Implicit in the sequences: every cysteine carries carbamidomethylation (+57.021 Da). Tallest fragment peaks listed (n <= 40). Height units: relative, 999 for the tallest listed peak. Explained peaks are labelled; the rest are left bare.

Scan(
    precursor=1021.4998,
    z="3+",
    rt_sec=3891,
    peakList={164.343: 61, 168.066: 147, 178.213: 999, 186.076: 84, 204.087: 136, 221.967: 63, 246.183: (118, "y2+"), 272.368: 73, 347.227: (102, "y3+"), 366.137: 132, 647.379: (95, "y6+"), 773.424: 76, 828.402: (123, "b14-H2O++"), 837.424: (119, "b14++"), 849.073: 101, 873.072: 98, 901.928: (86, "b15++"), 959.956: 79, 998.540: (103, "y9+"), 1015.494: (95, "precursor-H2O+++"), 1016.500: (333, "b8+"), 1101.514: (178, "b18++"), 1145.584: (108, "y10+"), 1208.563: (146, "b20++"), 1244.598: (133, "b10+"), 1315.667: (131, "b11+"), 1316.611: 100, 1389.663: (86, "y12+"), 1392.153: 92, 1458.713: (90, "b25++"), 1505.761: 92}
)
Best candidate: GKWERPFDVEATKEEDFHVDQATTVK
Posterior probability: 0.90
Next best: none
Monoisotopic mass: 3061.4781 Da; Precursor mass error: -0.2 ppm; Intensity explained: 47%; Bonds covered: 12 of 25; Order not shown by the fragments: G1-D8, V9-E10, T12-E14, V19-D20, Q21-T23

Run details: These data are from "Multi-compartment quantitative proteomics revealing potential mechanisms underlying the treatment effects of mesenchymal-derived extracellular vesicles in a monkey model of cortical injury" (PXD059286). Sample species: Macaca mulatta. Experimental condition: material: depleted plasma; health: cortical injury of primary motor cortex; time: 14 days after injury (before second infusion). The digesting enzyme was trypsin. Mass spectrometer Orbitrap Fusion Lumos, fragmentation HCD.